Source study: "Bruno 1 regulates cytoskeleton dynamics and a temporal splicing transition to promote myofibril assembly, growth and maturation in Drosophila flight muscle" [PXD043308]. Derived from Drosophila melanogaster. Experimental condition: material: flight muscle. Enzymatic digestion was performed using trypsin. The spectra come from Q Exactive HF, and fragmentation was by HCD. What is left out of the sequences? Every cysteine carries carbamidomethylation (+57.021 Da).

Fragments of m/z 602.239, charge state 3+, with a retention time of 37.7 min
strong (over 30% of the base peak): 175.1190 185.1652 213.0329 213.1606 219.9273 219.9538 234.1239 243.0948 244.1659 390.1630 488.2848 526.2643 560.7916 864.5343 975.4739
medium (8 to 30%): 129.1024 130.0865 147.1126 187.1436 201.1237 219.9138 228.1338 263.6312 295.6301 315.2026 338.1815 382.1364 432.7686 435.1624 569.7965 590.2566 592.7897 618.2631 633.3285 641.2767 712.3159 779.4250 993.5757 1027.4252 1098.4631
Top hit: NFDEHADAEADHM(+15.99)MR
Chance of being right: 30%
Lower-ranked matches: NFDEHADAEADHMM(+15.99)R [30%]
Positional isomers that this scan does not fully resolve.
Peak annotations (first sequence): y1 = 175.12, y4 = 590.26, y4++ = 295.63, y4-CH4SO++ = 263.63, y6-CH4SO = 712.32, y9-CH4SO = 1027.43, y10-CH4SO = 1098.46, a2 = 234.12